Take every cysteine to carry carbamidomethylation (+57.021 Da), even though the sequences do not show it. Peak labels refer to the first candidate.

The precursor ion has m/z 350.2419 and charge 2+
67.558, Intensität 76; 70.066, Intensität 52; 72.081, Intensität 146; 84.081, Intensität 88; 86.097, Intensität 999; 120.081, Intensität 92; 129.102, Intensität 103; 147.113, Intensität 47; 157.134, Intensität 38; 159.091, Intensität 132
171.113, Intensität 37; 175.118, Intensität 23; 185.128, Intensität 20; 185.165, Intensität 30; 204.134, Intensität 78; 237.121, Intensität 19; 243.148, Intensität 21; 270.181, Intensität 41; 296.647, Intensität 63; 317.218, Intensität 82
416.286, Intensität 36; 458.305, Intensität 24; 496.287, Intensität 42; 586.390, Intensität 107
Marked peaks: imm(L/I) = 86.097, imm(V) = 72.081, y6 = 586.390, y1-H2O = 129.102, imm(K-NH3) = 84.081, y3 = 317.218, y2 = 204.134, y1 = 147.113, internal GLV = 270.181, b2 = 171.113, y4 = 416.286
First choice: LGLVIGK
P(correct): 99%
Modified residues: none | Formula: C33H62N8O8 | Calculated mass: 698.4691 Da | Precursor error: +0.3 ppm | Share of listed intensity explained: 74% | Bond coverage: 6 of 6 | Protein's organism: Pseudomonas putida | Observed mass: 698.469 Da | Order taken from the database: none

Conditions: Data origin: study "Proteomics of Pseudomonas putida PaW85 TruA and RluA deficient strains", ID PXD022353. Organism(s): Pseudomonas putida KT2440. Recorded for this sample: strain: PaW85 (KT2440 isogenic); material: whole cells; genotype: rluA deletion; medium: M9 glucose + casamino acids; time: mid-log phase. Enzyme used for proteolysis: trypsin. Source instrument: LTQ Orbitrap XL.